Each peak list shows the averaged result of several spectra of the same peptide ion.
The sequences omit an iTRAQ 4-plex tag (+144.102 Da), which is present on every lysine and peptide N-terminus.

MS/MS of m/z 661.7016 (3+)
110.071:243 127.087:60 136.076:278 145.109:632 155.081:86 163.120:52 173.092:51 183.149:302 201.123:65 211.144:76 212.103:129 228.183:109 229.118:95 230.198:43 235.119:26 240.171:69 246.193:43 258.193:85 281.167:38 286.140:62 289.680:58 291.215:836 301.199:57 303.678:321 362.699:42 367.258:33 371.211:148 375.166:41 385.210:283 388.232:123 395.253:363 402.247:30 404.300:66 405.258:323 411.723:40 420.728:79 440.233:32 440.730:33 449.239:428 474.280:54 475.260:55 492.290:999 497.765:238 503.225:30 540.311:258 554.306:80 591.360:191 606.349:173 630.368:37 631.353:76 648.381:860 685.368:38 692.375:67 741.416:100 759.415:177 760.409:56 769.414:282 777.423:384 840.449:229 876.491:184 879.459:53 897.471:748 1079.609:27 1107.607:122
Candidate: IHPNYAGPIVEGVSNK (confident, 99%)
PTMs: only the fixed ones
Molecular formula: C84[13C]6H143N23[15N]2O25
Calculated monoisotopic mass: 1982.0829 Da
Fragment assignments:
110.071 243 immonium H
127.087 60 GP-CO internal
136.076 278 immonium Y
145.109 632 intact tag
155.081 86 GP internal
163.120 52 unknown
173.092 51 unknown
183.149 302 PI-CO internal
201.123 65 VE-CO internal
211.144 76 PI internal
212.103 129 PN internal
228.183 109 unknown
229.118 95 VE internal
230.198 43 a1
235.119 26 HP internal
240.171 69 unknown
246.193 43 unknown
258.193 85 b1
281.167 38 unknown
286.140 62 VEG internal
289.680 58 unknown
291.215 836 y1
301.199 57 unknown
303.678 321 b4++
362.699 42 unknown
367.258 33 a2
371.211 148 unknown
375.166 41 PNY internal
385.210 283 b5++
388.232 123 y2-NH3
395.253 363 b2
402.247 30 unknown
404.300 66 unknown
405.258 323 y2
411.723 40 b6-H2O++
420.728 79 b6++
440.233 32 b7-H2O++
440.730 33 b7-NH3++
449.239 428 b7++
474.280 54 y3-H2O
475.260 55 y3-NH3
492.290 999 unknown
497.765 238 b8++
503.225 30 PNYAG internal
540.311 258 unknown
554.306 80 b9++
591.360 191 y4
606.349 173 b4
630.368 37 y5-H2O
631.353 76 y5-NH3
648.381 860 y5
685.368 38 unknown
692.375 67 unknown
741.416 100 a5
759.415 177 y6-H2O
760.409 56 y6-H2O iso1
769.414 282 b5
777.423 384 y6
840.449 229 b6
876.491 184 y7
879.459 53 b7-H2O
897.471 748 b7
1079.609 27 a9
1107.607 122 b9

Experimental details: In terms of species, the sample is from Plasmodium falciparum. Precursors were fragmented using HCD.